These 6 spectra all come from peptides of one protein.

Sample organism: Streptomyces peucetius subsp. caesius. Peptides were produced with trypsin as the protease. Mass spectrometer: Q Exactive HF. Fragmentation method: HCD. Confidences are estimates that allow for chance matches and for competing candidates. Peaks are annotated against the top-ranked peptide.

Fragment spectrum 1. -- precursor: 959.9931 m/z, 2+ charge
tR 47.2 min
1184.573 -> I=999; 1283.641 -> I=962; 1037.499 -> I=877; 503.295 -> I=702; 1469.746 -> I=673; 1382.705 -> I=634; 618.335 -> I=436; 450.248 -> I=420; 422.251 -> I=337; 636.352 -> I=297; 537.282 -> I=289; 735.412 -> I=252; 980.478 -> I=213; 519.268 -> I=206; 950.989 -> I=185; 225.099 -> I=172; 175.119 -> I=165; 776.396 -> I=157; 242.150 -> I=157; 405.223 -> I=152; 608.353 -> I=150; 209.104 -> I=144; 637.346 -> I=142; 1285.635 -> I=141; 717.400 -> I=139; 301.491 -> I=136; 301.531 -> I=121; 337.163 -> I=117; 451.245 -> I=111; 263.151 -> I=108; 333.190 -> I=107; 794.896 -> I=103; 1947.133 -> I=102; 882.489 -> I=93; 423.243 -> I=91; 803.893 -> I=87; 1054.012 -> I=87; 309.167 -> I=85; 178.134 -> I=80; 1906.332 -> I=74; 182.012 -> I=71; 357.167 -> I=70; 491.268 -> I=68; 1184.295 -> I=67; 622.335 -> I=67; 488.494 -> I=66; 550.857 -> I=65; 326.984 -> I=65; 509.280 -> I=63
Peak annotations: 175.119 [y1 +R], 333.190 [y3 +AS], 503.295 [y5 +AV], 776.396 [y8 +SAD], 980.478 [y10 +GF], 1037.499 [y11 +G], 1184.573 [y12 +F], 1283.641 [y13 +V], 1382.705 [y14 +V], 1469.746 [y15 +S], 803.893 [y16^2 +H], 242.150 [b3 +IGA], 450.248 [b5 +AH], 537.282 [b6 +S], 636.352 [b7 +V], 735.412 [b8 +V], 882.489 [b9 +F], 794.896 [y16-18^2], 519.268 [b6-18], 618.335 [b7-18], 717.400 [b8-18], 422.251 [a5], 509.280 [a6], 608.353 [a7], 950.989 [parent-18^2], 209.104 [int AH], 225.099 [int HS], 337.163 [int GAAH]
Assignment: IGAAHSVVFGGFSADAVASR
How sure: 0.99
Alternative assignments: none

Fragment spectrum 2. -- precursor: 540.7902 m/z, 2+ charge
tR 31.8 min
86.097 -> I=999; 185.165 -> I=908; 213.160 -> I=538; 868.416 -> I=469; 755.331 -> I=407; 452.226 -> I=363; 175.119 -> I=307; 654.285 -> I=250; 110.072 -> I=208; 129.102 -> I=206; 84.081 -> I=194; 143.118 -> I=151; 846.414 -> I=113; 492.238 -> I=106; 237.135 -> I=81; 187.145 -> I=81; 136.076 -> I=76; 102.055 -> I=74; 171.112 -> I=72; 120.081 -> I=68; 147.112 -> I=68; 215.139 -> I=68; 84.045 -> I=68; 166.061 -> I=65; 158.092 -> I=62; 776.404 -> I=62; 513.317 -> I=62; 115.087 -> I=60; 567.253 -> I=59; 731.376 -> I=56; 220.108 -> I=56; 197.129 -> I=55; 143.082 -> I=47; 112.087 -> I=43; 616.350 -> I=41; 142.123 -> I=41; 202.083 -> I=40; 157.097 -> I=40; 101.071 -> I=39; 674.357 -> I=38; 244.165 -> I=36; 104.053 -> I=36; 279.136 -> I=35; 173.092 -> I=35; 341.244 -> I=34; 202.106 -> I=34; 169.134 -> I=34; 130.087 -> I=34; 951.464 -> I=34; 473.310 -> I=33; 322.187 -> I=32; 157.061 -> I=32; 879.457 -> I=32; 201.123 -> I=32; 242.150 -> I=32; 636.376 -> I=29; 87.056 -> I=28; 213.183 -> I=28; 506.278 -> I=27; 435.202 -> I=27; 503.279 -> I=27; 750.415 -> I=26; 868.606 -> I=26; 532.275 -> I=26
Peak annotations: 175.119 [y1 +R], 452.226 [y4 +GGY], 567.253 [y5 +D], 654.285 [y6 +S], 755.331 [y7 +T], 868.416 [y8 +I], 213.160 [b2 +LV], 158.092 [y1-17], 435.202 [y4-17], 185.165 [a2], 532.275 [parent-17^2], 187.145 [int IT-28], 197.129 [int IT-18], 215.139 [int IT], 86.097 [imm(L/I)], 112.087 [imm(R-17)], 136.076 [imm(Y)]
Assignment: LVITSDGGYR
How sure: 0.99
Alternative assignments: none

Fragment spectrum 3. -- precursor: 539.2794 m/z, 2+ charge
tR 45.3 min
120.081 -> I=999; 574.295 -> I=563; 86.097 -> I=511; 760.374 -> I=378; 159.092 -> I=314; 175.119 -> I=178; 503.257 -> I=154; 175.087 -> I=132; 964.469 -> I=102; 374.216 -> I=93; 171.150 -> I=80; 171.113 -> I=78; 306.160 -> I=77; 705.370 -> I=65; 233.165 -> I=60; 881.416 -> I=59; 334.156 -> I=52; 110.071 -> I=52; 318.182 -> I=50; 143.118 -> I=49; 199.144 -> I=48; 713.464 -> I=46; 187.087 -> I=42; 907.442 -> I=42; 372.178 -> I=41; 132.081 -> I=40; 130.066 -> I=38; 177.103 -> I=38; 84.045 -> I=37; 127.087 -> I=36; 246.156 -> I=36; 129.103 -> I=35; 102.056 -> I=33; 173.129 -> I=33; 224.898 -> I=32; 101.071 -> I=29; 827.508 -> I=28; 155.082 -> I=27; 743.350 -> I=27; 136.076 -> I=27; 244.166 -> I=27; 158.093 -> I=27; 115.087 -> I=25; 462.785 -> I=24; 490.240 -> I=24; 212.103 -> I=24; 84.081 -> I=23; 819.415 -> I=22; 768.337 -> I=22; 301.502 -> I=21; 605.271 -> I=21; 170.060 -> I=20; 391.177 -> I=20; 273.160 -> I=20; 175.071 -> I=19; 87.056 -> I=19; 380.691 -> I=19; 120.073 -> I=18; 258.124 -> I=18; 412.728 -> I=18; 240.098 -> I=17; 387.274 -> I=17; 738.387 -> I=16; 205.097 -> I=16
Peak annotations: 175.119 [y1 +R], 246.156 [y2 +A], 374.216 [y3 +Q], 503.257 [y4 +E], 574.295 [y5 +A], 760.374 [y6 +W], 380.691 [y6^2], 907.442 [y7 +F], 964.469 [y8 +G], 171.113 [b2 +LG], 318.182 [b3 +F], 158.093 [y1-17], 743.350 [y6-17], 372.178 [y6-17^2], 143.118 [a2], 177.103 [int GF-28], 205.097 [int GF], 258.124 [int WA], 306.160 [int FW-28], 334.156 [int FW], 391.177 [int GFW], 84.045 [imm(E-18)], 86.097 [imm(L/I)], 101.071 [imm(Q)], 102.056 [imm(E)], 120.081 [imm(F)], 159.092 [imm(W)]
Assignment: LGFWAEQAR
How sure: 0.99
Alternative assignments: none

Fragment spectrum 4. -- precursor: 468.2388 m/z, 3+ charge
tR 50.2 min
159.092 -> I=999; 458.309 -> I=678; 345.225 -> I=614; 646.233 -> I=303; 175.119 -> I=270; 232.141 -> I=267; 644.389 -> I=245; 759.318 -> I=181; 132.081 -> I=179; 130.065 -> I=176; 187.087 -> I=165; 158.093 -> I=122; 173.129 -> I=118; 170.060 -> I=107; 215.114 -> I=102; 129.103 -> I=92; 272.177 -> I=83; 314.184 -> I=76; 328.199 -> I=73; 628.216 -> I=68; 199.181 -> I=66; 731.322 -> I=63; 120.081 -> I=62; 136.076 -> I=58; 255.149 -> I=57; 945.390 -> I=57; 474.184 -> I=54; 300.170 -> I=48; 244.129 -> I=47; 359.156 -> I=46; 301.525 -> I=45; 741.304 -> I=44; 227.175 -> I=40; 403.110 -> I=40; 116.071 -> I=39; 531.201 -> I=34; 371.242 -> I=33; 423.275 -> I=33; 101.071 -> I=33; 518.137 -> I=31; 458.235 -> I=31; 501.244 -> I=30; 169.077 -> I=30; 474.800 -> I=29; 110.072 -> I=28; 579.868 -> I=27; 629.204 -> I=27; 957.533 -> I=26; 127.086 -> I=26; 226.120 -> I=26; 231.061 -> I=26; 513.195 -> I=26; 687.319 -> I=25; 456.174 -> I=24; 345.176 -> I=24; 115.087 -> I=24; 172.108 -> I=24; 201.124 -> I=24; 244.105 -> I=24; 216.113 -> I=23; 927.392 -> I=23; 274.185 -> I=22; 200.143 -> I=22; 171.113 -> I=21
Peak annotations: 175.119 [y1 +R], 232.141 [y2 +G], 345.225 [y3 +L], 458.309 [y4 +L], 644.389 [y5 +W], 244.129 [b2 +KD], 359.156 [b3 +D], 474.184 [b4 +D], 531.201 [b5 +G], 646.233 [b6 +D], 759.318 [b7 +I], 945.390 [b8 +W], 158.093 [y1-17], 215.114 [y2-17], 328.199 [y3-17], 314.184 [y5-17^2], 226.120 [b2-18], 456.174 [b4-18], 513.195 [b5-18], 628.216 [b6-18], 629.204 [b6-17], 741.304 [b7-18], 927.392 [b8-18], 731.322 [a7], 171.113 [int LG], 199.181 [int LL-28], 227.175 [int LL], 231.061 [int DD], 272.177 [int IW-28], 300.170 [int IW], 403.110 [int DDDG], 159.092 [imm(W)]
Assignment: KDDDGDIWLLGR
How sure: 0.99
Alternative assignments: none

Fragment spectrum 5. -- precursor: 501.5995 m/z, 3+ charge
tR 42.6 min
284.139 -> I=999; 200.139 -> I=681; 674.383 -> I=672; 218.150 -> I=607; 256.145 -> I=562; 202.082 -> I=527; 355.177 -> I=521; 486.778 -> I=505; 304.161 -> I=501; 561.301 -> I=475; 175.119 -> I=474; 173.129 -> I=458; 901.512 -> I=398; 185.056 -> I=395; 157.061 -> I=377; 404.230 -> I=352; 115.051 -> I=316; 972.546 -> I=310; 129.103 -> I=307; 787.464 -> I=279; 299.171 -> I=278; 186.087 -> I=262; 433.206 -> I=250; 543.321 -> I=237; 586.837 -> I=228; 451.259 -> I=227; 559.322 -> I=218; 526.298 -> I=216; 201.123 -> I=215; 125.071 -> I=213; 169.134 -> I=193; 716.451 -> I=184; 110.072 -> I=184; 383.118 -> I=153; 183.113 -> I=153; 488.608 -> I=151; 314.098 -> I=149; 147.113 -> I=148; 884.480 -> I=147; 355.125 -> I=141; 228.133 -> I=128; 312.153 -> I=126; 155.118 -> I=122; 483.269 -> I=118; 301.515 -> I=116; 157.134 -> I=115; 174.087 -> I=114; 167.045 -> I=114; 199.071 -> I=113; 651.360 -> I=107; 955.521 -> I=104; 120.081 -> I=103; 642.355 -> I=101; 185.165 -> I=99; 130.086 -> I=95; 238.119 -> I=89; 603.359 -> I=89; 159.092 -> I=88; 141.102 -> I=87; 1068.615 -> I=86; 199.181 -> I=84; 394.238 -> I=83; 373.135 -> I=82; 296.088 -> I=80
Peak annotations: 175.119 [y1 +R], 304.161 [y2 +E], 433.206 [y3 +E], 561.301 [y4 +K], 674.383 [y5 +L], 787.464 [y6 +L], 394.238 [y6^2], 901.512 [y7 +N], 451.259 [y7^2], 972.546 [y8 +A], 486.778 [y8^2], 543.321 [y9^2 +L], 586.837 [y10^2 +S], 651.360 [y11^2 +E], 202.082 [b2 +SN], 884.480 [y7-17], 955.521 [y8-17], 1068.615 [y9-17], 642.355 [y11-18^2], 185.056 [b2-17], 314.098 [b3-17], 174.087 [a2], 299.171 [int LAN]
Assignment: SNESLANLLKEER
How sure: 0.99
Alternative assignments: none

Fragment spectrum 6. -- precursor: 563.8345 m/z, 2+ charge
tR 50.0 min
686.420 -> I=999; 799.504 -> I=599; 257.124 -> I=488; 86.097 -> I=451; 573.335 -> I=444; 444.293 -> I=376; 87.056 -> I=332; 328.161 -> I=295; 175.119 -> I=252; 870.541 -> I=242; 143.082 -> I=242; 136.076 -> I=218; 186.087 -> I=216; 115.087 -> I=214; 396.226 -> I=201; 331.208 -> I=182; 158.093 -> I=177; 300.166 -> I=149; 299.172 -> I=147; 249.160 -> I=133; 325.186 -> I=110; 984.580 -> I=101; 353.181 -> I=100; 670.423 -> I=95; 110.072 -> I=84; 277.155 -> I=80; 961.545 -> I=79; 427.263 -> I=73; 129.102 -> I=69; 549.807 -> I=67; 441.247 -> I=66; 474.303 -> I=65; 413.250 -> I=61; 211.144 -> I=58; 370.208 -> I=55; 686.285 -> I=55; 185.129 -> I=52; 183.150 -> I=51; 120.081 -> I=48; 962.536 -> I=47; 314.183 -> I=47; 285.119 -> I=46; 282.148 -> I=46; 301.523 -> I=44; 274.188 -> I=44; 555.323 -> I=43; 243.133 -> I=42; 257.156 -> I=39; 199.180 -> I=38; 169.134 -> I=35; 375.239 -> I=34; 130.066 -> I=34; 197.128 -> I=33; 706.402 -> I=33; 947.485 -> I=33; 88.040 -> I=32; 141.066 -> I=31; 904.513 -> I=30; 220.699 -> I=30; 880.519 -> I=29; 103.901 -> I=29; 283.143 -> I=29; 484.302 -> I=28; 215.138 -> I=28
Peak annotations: 175.119 [y1 +R], 274.188 [y2 +V], 331.208 [y3 +G], 444.293 [y4 +L], 573.335 [y5 +E], 686.420 [y6 +L], 799.504 [y7 +L], 870.541 [y8 +A], 984.580 [y9 +N], 143.082 [b2 +AA], 257.124 [b3 +N], 328.161 [b4 +A], 441.247 [b5 +L], 158.093 [y1-17], 314.183 [y3-17], 427.263 [y4-17], 115.087 [a2], 300.166 [a4], 413.250 [a5], 555.323 [parent-17^2], 185.129 [int AL], 186.087 [int AN], 215.138 [int LE-28], 243.133 [int LE], 299.172 [int NAL], 370.208 [int ANAL], 86.097 [imm(L/I)], 87.056 [imm(N)]
Assignment: AANALLELGVR
How sure: 0.99
Alternative assignments: none

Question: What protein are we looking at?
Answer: Acetyl-coenzyme A synthetase (acs, A0ABY6I953).

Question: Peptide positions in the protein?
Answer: SNESLANLLKEER (2-14), LGFWAEQAR (41-49), AANALLELGVR (122-132), IGAAHSVVFGGFSADAVASR (157-176), LVITSDGGYR (184-193), KDDDGDIWLLGR (505-516).

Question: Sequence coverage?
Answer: 75 of 651 residues covered (12%).